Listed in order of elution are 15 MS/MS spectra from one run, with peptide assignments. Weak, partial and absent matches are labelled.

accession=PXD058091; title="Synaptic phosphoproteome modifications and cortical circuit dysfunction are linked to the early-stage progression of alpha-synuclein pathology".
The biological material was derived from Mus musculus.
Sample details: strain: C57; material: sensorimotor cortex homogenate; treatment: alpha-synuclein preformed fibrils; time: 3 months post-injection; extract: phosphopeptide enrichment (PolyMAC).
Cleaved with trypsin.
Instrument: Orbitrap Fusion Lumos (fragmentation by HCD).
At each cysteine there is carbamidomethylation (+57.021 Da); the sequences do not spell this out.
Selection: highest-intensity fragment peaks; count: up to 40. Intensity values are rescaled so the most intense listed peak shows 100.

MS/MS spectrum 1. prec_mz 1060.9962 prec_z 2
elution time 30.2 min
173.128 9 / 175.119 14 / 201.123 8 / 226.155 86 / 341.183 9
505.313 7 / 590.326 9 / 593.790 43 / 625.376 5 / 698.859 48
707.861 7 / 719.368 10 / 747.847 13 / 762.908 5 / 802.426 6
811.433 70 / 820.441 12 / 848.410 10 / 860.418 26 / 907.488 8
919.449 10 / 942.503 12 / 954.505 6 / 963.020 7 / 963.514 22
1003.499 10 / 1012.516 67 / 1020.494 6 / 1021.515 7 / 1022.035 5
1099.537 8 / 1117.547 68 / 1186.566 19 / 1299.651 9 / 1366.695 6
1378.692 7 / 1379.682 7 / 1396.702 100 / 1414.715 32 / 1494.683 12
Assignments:
m/z 175.119: y1+
m/z 860.418: b8+
m/z 1117.547: b11+
m/z 593.790: y10-H2O++
m/z 1099.537: b11-H2O+
m/z 1186.566: b12-H2O+
Matches:
#1 NSYPDLAVGSLSDS(ph)VTIFR (confidence 20%)
#2 NSYPDLAVGS(ph)LSDSVTIFR (confidence 15%)
#3 NSYPDLAVGSLS(ph)DSVTIFR (confidence 10%)
#4 NSYPDLAVGSLSDSVT(ph)IFR (confidence 10%)
#5 anything else (confidence 45%)
Too few site-determining ions to place the modification firmly.

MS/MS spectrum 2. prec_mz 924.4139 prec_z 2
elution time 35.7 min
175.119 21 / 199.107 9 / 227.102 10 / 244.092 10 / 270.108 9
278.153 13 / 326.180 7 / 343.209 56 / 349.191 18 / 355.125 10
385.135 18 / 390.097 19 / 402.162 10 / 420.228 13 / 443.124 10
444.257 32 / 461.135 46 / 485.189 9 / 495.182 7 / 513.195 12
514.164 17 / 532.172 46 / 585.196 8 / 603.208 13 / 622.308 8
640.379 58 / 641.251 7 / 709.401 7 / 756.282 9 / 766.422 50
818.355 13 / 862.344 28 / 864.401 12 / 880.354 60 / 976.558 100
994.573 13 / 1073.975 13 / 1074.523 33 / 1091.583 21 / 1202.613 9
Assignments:
m/z 175.119: y1+
m/z 343.209: y3+
m/z 444.257: y4+
m/z 640.379: y6+
m/z 864.401: y8+
m/z 326.180: y3-NH3+
m/z 709.401: y7-H3PO4+
m/z 766.422: y8-H3PO4+
m/z 976.558: y10-H3PO4+
m/z 1091.583: y11-H3PO4+
m/z 270.108: b3-H2O+
m/z 385.135: b4-H2O+
m/z 513.195: b5-H2O+
m/z 641.251: b6-H2O+
m/z 756.282: b7-H2O+
m/z 199.107: internal TP
m/z 244.092: internal DQ
m/z 402.162: internal GTDQ
Matches:
#1 EGTDQQDPIGS(ph)PVTPAR (confidence 99%)
Chemical formula: C73H119N22O32P | Calculated monoisotopic mass: 1846.8098 Da | Species: Mus musculus | Order taken from the database: E1-I9, G10-S11, P12-V13, P15-A16

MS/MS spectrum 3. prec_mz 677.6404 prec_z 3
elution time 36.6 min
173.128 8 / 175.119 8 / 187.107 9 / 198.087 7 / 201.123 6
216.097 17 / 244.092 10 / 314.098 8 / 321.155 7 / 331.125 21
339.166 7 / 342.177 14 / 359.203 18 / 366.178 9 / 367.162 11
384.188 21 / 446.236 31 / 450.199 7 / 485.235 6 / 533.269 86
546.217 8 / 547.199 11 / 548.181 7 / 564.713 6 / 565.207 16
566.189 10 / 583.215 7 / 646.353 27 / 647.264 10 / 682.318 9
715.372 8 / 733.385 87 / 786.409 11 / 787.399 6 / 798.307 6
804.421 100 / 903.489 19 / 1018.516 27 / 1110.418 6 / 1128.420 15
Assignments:
m/z 175.119: y1+
m/z 359.203: y3+
m/z 446.236: y4+
m/z 533.269: y5+
m/z 646.353: y6+
m/z 733.385: y7+
m/z 804.421: y8+
m/z 903.489: y9+
m/z 1018.516: y10+
m/z 216.097: b2+
m/z 583.215: b5+
m/z 798.307: b7+
m/z 1128.420: b10+
m/z 342.177: y3-NH3+
m/z 715.372: y7-H2O+
m/z 786.409: y8-H2O+
m/z 787.399: y8-NH3+
m/z 198.087: b2-H2O+
m/z 384.188: b4-H3PO4+
m/z 485.235: b5-H3PO4+
m/z 565.207: b5-H2O+
m/z 566.189: b5-NH3+
m/z 1110.418: b10-H2O+
m/z 173.128: internal VT-CO
m/z 201.123: internal VT
m/z 244.092: internal QD
m/z 331.125: internal SQD
Matches:
#1 QSS(ph)VTSQSQDVASLSSPSR (confidence 75%)
#2 QS(ph)SVTSQSQDVASLSSPSR (confidence 15%)
Too few site-determining ions to place the modification firmly.
Species: Mus musculus

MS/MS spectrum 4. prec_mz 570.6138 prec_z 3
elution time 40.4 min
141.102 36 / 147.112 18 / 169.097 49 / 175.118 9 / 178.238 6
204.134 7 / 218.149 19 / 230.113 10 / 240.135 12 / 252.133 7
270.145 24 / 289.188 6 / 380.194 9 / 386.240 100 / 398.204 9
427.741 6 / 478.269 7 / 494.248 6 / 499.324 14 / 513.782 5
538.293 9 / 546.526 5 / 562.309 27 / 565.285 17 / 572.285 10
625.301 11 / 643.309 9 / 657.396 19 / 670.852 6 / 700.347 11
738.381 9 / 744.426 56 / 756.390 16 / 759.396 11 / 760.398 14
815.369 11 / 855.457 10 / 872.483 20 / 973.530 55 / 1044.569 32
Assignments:
m/z 175.118: y1+
m/z 572.285: y4+
m/z 643.309: y5+
m/z 700.347: y6+
m/z 815.369: y7+
m/z 625.301: y5-H2O+
m/z 670.852: y12-H3PO4++
Matches:
#1 ASIKS(ph)TKVDGASYFR (confidence 55%)
#2 ASIKST(ph)KVDGASYFR (confidence 30%)
#3 AS(ph)IKSTKVDGASYFR (confidence 5%)
Too few site-determining ions to place the modification firmly.
Species: Mus musculus

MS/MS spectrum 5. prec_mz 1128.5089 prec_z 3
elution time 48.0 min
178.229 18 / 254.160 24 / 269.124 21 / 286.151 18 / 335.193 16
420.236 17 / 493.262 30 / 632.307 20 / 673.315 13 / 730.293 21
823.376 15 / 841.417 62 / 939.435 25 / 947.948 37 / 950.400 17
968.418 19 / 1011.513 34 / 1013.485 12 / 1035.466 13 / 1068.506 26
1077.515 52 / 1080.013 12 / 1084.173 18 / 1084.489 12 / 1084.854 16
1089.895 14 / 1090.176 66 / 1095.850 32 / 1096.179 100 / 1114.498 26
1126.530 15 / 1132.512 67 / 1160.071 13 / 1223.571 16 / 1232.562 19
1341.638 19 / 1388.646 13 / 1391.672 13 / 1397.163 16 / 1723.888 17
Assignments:
m/z 335.193: y3+
m/z 493.262: y5+
m/z 823.376: y8+
m/z 1035.466: y10+
m/z 1132.512: y11+
m/z 1391.672: y13+
m/z 286.151: b2+
m/z 939.435: b17++
m/z 1223.571: b22++
m/z 1114.498: y11-H2O+
m/z 269.124: b2-NH3+
m/z 968.418: b10-H3PO4+
m/z 947.948: b18-H3PO4++
m/z 1013.485: b19-H3PO4++
m/z 1077.515: b20-H3PO4++
m/z 1397.163: b26-H3PO4++
m/z 1095.850: precursor-H3PO4+++
m/z 254.160: internal RP
m/z 1096.179: precursor-H3PO4+++ isotope
Matches:
#1 ERPGS(ph)TGEGDLVSLRENDMKPPDNTDSASTK (confidence 55%)
#2 ERPGST(ph)GEGDLVSLRENDMKPPDNTDSASTK (confidence 30%)
#3 ERPGSTGEGDLVS(ph)LRENDMKPPDNTDSASTK (confidence 5%)
Too few site-determining ions to place the modification firmly.
Species: Mus musculus

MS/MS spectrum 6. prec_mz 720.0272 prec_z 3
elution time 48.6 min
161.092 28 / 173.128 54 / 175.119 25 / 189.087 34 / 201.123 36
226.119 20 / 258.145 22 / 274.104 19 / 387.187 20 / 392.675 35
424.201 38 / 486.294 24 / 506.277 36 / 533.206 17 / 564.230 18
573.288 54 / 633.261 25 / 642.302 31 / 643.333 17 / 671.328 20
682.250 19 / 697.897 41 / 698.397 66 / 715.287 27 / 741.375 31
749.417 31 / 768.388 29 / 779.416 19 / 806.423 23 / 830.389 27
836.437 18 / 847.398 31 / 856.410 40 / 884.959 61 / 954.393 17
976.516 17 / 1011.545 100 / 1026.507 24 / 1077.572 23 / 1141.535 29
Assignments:
m/z 806.423: y8+
m/z 976.516: y10+
m/z 1077.572: y11+
m/z 836.437: y17++
m/z 884.959: y18++
m/z 189.087: b2+
m/z 161.092: a2+
Matches:
#1 TSSNPGALSHETGLSGLETATK (confidence 90%)
Chemical formula: C89H148N26O36 | Calculated monoisotopic mass: 2157.0550 Da | Species: Mus musculus | Order taken from the database: T1-S2, S3-N4, G6-E11, G13-L14, S15-K22

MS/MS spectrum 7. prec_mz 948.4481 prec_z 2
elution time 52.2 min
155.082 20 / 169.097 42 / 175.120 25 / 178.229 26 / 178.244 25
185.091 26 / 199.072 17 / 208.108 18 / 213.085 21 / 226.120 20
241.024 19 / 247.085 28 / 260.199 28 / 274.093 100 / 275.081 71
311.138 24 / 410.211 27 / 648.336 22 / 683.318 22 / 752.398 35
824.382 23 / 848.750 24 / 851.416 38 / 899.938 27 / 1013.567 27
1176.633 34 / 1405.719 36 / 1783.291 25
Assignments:
m/z 260.199: y2+
m/z 1013.567: y8+
m/z 1176.633: y9+
m/z 1405.719: y11+
m/z 275.081: b2+
m/z 247.085: a2+
Matches:
#1 NCSETQYESKVFYLK (confidence 90%)
Chemical formula: C84H126N20O28S | Calculated monoisotopic mass: 1894.8771 Da | Species: Mus musculus | Order taken from the database: N1-C2, S3-E4, T5-Q6, E8-Y13, L14-K15

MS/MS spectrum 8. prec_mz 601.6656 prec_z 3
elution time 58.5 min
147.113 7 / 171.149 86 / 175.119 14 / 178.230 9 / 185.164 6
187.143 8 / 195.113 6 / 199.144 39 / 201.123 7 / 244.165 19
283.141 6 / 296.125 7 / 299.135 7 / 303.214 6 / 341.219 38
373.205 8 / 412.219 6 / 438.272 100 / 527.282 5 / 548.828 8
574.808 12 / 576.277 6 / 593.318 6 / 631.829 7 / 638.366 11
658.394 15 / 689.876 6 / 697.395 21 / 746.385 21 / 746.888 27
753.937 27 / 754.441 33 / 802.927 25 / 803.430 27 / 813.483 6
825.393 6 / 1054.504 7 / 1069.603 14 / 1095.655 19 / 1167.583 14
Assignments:
m/z 147.113: y1+
m/z 244.165: y2+
m/z 341.219: y3+
m/z 438.272: y4+
m/z 813.483: y7+
m/z 1095.655: y10+
m/z 631.829: y11++
m/z 746.385: y13++
m/z 802.927: y14++
m/z 199.144: b2+
m/z 697.395: y13-H3PO4++
m/z 753.937: y14-H3PO4++
m/z 171.149: a2+
m/z 195.113: internal PP
m/z 658.394: internal PGKYVL
m/z 746.888: y13++ isotope
m/z 754.441: y14-H3PO4++ isotope
m/z 803.430: y14++ isotope
Matches:
#1 VVITQS(ph)PGKYVLPPPK (confidence 98%)
Chemical formula: C82H136N19O24P | Calculated monoisotopic mass: 1801.9743 Da | Species: Mus musculus | Order taken from the database: T4-Q5, P7-K9, Y10-L12

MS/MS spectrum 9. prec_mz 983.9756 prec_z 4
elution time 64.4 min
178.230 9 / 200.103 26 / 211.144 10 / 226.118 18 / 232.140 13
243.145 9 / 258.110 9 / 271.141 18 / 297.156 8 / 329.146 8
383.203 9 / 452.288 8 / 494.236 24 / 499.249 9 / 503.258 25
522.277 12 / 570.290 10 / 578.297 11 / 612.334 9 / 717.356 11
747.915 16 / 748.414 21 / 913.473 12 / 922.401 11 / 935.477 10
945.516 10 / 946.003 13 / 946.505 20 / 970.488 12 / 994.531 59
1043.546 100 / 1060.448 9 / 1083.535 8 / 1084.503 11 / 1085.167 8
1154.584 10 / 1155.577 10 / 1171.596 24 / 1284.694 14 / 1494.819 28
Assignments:
m/z 232.140: y2+
m/z 503.258: y5+
m/z 717.356: y7+
m/z 946.505: y9+
m/z 1043.546: y10+
m/z 522.277: y10++
m/z 1171.596: y11+
m/z 1284.694: y12+
m/z 1494.819: y14+
m/z 747.915: y14++
m/z 946.003: y19++
m/z 994.531: y20++
m/z 970.488: y29+++
m/z 200.103: b3+
m/z 271.141: b4+
m/z 570.290: b7+
m/z 1154.584: y11-NH3+
m/z 243.145: a4+
m/z 211.144: internal PL
m/z 226.118: internal QP
m/z 258.110: internal AAD
m/z 329.146: internal AAAD
m/z 452.288: internal QPLL
m/z 494.236: internal PPGGGQ
m/z 612.334: internal PTKVDA
m/z 748.414: y14++ isotope
m/z 1155.577: y11-NH3+ isotope
Matches:
#1 GAAAADLLSSS(ph)PESQHGGTQPPGGGQPLLQPTKVDAAEGR (confidence 50%)
#2 GAAAADLLS(ph)SSPESQHGGTQPPGGGQPLLQPTKVDAAEGR (confidence 15%)
#3 GAAAADLLSS(ph)SPESQHGGTQPPGGGQPLLQPTKVDAAEGR (confidence 10%)
#4 GAAAADLLSSSPES(ph)QHGGTQPPGGGQPLLQPTKVDAAEGR (confidence 10%)
#5 anything else (confidence 15%)
Too few site-determining ions to place the modification firmly.
Species: Mus musculus

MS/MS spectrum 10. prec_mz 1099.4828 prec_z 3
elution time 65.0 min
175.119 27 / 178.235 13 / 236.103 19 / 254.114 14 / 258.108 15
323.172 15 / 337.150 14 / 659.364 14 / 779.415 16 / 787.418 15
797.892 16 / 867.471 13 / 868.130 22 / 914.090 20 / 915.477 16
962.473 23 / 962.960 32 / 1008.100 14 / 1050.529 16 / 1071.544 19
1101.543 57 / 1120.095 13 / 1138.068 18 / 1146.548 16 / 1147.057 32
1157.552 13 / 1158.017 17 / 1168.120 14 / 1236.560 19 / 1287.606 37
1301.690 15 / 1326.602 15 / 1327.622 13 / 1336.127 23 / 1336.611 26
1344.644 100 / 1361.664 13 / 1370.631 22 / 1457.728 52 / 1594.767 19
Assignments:
m/z 175.119: y1+
m/z 659.364: y5+
m/z 787.418: y6+
m/z 915.477: y7+
m/z 1101.543: y9+
m/z 1287.606: y10+
m/z 1344.644: y11+
m/z 1457.728: y12+
m/z 1594.767: y13+
m/z 797.892: y13++
m/z 962.473: y17++
m/z 1157.552: y21++
m/z 1236.560: y23++
m/z 1327.622: y11-NH3+
m/z 1326.602: y25-H2O++
m/z 258.108: b3-H2O+
Matches:
#1 SSTPSS(ph)PTGTSSTDSGGQHLGWGEQQGQWLR (confidence 35%)
#2 SST(ph)PSSPTGTSSTDSGGQHLGWGEQQGQWLR (confidence 15%)
#3 SS(ph)TPSSPTGTSSTDSGGQHLGWGEQQGQWLR (confidence 10%)
#4 SSTPS(ph)SPTGTSSTDSGGQHLGWGEQQGQWLR (confidence 5%)
#5 anything else (confidence 35%)
Too few site-determining ions to place the modification firmly.

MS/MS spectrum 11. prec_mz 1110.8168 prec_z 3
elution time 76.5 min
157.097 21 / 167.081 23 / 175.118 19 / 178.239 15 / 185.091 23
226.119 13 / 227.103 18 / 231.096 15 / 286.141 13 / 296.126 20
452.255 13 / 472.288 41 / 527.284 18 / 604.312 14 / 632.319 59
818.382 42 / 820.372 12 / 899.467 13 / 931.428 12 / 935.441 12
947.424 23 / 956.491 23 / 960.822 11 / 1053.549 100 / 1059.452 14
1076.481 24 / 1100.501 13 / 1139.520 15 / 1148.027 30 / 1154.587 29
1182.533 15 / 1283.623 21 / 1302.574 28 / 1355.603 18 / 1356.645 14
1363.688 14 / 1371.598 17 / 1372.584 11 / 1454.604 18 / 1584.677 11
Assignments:
m/z 175.118: y1+
m/z 472.288: y4+
m/z 818.382: y7+
m/z 947.424: y8+
m/z 1076.481: y9+
m/z 1302.574: y11+
m/z 632.319: b6+
m/z 931.428: b17++
m/z 1059.452: y9-NH3+
m/z 1371.598: y12-H3PO4+
m/z 527.284: b5-H2O+
m/z 935.441: b9-H2O+
Matches:
#1 KISSESFSSLSSDYLETS(ph)PEEEGECPLSR (confidence 30%)
#2 KIS(ph)SESFSSLSSDYLETSPEEEGECPLSR (confidence 10%)
#3 KISS(ph)ESFSSLSSDYLETSPEEEGECPLSR (confidence 10%)
#4 KISSES(ph)FSSLSSDYLETSPEEEGECPLSR (confidence 10%)
#5 anything else (confidence 40%)
Too few site-determining ions to place the modification firmly.

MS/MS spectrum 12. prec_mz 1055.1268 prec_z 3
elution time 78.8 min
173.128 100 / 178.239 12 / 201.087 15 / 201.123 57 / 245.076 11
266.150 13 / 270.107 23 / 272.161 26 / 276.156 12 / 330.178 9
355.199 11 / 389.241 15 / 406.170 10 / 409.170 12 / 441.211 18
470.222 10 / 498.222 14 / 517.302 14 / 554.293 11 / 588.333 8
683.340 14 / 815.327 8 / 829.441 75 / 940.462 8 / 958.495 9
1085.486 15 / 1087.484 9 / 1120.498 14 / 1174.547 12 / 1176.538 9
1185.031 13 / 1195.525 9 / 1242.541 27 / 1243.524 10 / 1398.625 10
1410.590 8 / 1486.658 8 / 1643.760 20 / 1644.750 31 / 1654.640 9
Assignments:
m/z 276.156: y2+
m/z 389.241: y3+
m/z 517.302: y4+
m/z 588.333: y5+
m/z 829.441: y8+
m/z 958.495: y9+
m/z 1174.547: y11+
m/z 1643.760: y16+
m/z 201.123: b2+
m/z 272.161: b3+
m/z 940.462: y9-H2O+
m/z 470.222: b5-H3PO4+
m/z 173.128: a2+
m/z 201.087: internal AE
m/z 245.076: internal DE
m/z 441.211: internal PGSAQ
m/z 554.293: internal PGSAQL
m/z 1644.750: y16+ isotope
Matches:
#1 SLAES(ph)IDEALNCHPSGPMSEEPGSAQLEK (confidence 85%)
#2 anything else (confidence 15%)
Chemical formula: C127H204N35O53PS2 | Calculated monoisotopic mass: 3162.3523 Da | Species: Mus musculus | Order taken from the database: S1-L2, E4-H13, P14-M18, S19-E20, P22-S24, E28-K29

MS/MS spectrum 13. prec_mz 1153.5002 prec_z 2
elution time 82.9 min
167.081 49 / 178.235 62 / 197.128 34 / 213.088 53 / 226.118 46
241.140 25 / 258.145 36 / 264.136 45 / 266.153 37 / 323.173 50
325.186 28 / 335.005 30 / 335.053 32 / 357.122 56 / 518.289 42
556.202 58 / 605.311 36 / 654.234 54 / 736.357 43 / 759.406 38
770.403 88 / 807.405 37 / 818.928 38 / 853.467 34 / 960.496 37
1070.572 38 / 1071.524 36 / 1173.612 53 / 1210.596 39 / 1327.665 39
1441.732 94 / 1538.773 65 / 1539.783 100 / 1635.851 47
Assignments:
m/z 518.289: y4+
m/z 605.311: y5+
m/z 736.357: y6+
m/z 1173.612: y11+
m/z 1441.732: y14+
m/z 1538.773: y15+
m/z 1635.851: y16+
m/z 357.122: b3+
m/z 258.145: y2-H2O+
m/z 1327.665: y13-NH3+
m/z 226.118: internal AGP
m/z 325.186: internal AGPV
m/z 1539.783: y15+ isotope
Matches:
#1 (pyro)-QMNM(ox)S(ph)PPPGNAGPVIMSLEEK (confidence 90%)
Chemical formula: C94H153N24O35PS3 | Calculated monoisotopic mass: 2304.9830 Da | Order taken from the database: Q1-N3, M4-S5, P8-N10, A11-I15, L18-K21

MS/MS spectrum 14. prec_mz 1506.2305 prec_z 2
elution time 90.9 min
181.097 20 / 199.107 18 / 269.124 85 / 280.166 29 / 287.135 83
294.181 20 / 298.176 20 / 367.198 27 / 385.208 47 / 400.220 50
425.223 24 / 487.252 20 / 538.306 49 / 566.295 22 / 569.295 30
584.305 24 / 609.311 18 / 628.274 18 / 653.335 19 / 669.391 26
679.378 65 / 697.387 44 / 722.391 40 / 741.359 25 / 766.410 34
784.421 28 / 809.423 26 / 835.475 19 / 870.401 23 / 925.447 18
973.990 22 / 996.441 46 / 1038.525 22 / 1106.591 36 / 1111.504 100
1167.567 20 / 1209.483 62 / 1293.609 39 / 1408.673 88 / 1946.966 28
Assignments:
m/z 1209.483: y10+
m/z 287.135: b3+
m/z 400.220: b4+
m/z 697.387: b7+
m/z 784.421: b8+
m/z 1111.504: y10-H3PO4+
m/z 1408.673: y13-H3PO4+
m/z 269.124: b3-H2O+
m/z 679.378: b7-H2O+
m/z 766.410: b8-H2O+
m/z 669.391: a7+
m/z 181.097: internal PT-H2O
m/z 199.107: internal PT
m/z 280.166: internal PTV-H2O
m/z 294.181: internal PPV
m/z 298.176: internal PTV
m/z 385.208: internal PTVS
m/z 425.223: internal PPVM
m/z 538.306: internal PPVMI
m/z 569.295: internal PTVSPS
m/z 609.311: internal PSPPVM
Matches:
#1 GTQLPTVSPSPPVMIPTVPHT(ph)EYIEGSP (confidence 30%)
#2 GTQLPTVSPSPPVMIPTVPHTEYIEGS(ph)P (confidence 25%)
#3 anything else (confidence 45%)
Too few site-determining ions to place the modification firmly.

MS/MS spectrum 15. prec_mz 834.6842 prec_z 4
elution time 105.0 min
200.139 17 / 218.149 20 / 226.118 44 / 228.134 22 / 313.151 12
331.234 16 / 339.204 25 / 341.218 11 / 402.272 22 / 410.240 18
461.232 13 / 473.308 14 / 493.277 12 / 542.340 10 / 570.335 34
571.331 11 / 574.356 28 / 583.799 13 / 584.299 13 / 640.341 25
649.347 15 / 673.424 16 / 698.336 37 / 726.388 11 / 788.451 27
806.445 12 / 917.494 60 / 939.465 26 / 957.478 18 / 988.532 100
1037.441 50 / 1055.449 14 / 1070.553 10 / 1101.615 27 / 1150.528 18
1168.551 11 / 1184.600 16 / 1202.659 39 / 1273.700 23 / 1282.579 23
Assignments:
m/z 218.149: y2+
m/z 331.234: y3+
m/z 402.272: y4+
m/z 473.308: y5+
m/z 574.356: y6+
m/z 673.424: y7+
m/z 788.451: y8+
m/z 917.494: y9+
m/z 988.532: y10+
m/z 1101.615: y11+
m/z 1202.659: y12+
m/z 1273.700: y13+
m/z 806.445: y16++
m/z 570.335: b5+
m/z 1055.449: b10+
m/z 1282.579: b12+
m/z 698.336: b13++
m/z 200.139: y2-H2O+
m/z 640.341: b6-NH3+
m/z 726.388: b7-H2O+
m/z 957.478: b10-H3PO4+
m/z 1037.441: b10-H2O+
m/z 1070.553: b11-H3PO4+
m/z 1150.528: b11-H2O+
m/z 1184.600: b12-H3PO4+
m/z 649.347: b13-H3PO4++
m/z 542.340: a5+
m/z 226.118: internal PQ
m/z 228.134: internal IN
m/z 313.151: internal SPQ
m/z 339.204: internal PQL
m/z 341.218: internal INL
m/z 410.240: internal PQLA
Matches:
#1 RLSNVSSS(ph)GSINLLESPQLATLAEDVTAALAK (confidence 35%)
#2 RLSNVSS(ph)SGSINLLESPQLATLAEDVTAALAK (confidence 30%)
#3 RLSNVS(ph)SSGSINLLESPQLATLAEDVTAALAK (confidence 25%)
Too few site-determining ions to place the modification firmly.
Species: Mus musculus